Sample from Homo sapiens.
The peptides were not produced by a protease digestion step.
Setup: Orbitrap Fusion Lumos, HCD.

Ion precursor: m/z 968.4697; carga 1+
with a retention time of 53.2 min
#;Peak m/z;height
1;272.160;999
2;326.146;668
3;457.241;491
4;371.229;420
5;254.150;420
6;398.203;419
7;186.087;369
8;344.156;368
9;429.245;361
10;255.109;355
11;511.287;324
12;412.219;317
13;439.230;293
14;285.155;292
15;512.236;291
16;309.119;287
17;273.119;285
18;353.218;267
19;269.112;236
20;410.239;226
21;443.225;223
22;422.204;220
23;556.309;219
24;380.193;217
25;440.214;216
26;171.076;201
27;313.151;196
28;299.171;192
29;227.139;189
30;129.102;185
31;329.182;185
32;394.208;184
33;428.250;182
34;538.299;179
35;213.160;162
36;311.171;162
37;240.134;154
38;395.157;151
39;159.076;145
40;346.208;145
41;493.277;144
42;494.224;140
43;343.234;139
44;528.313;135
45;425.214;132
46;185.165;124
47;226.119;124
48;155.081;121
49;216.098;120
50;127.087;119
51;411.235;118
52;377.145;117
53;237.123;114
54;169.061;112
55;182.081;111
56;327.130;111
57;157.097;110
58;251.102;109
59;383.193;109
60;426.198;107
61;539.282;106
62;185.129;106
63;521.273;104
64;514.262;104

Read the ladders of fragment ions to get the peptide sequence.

Precursor: m/z 968.4697; charge: 1+; neutral mass: 967.462 Da.

Starting from water plus a proton (19.018), the y series reads from the C-terminus:
y1 182.081: +163.063 = Y
y2 269.112: +87.031 = S
y(n) 512.236: +243.124 = possibly D + K, or R + S
Last y ion to whole peptide (MH+): 456.23 = residues left unassigned

Starting from a proton (1.007), the b series reads from the N-terminus:
b2 186.087: +185.080 = possibly A + N, or G + Q
b3 273.119: +87.032 = S
b4 344.156: +71.037 = A
b5 457.241: +113.085 = L/I
b6 556.309: +99.068 = V

Across the two ladders, b 556.309 to the complement of y 269.112: 144.06 = possibly G + S

Putting the steps together: <gap 185.080>SALV<gap 144.06>SY. This is not a full sequence. L is written for L/I.

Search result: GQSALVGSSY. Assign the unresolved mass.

185.080 = GQ (calculated 185.080)
144.06 = GS (calculated 144.053)
Its calculated mass is 967.461 Da, and the precursor gives 967.462.

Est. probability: 99%
Identified fragments: 182.081 is y1 | 186.087 is b2 | 251.102 is y2-H2O | 254.150 is internal-SAL-H2O | 269.112 is y2 | 272.160 is internal-SAL | 273.119 is b3 | 344.156 is b4 | 371.229 is internal-SALV | 395.157 is y4-H2O | 429.245 is a5 | 439.230 is b5-H2O | 440.214 is b5-NH3 | 457.241 is b5 | 494.224 is y5-H2O | 512.236 is y5 | 528.313 is a6 | 538.299 is b6-H2O | 539.282 is b6-NH3 | 556.309 is b6